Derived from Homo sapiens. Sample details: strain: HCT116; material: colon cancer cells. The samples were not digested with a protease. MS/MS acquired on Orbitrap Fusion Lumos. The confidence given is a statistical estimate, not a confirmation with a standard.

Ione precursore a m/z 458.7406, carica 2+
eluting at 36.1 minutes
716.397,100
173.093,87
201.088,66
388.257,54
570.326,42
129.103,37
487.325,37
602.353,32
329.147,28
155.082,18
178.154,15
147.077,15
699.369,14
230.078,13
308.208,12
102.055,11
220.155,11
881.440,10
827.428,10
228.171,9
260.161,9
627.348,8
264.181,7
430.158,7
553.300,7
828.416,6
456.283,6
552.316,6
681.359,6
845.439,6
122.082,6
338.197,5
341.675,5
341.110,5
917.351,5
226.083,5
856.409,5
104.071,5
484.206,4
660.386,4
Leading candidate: AENDVKLGA [99%]
PTMs: none
Formula: C38H65N11O15
Calculated mass: 915.4662 Da
Source protein: Ubiquitin-like domain-containing CTD phosphatase 1 (UBLCP1, Q8WVY7)
Protein positions: 55-63
Precursor neutral mass: 915.467 Da
Order not shown by the fragments: none
Assigned peaks: 147.077 is y2 | 260.161 is y3 | 388.257 is y4 | 487.325 is y5 | 602.353 is y6 | 716.397 is y7 | 845.439 is y8 | 201.088 is b2 | 430.158 is b4 | 827.428 is b8 | 699.369 is y7-NH3 | 828.416 is y8-NH3 | 173.093 is a2 | 228.171 is internal VK | 230.078 is internal ND | 329.147 is internal NDV | 456.283 is internal DVKL | 102.055 is imm. E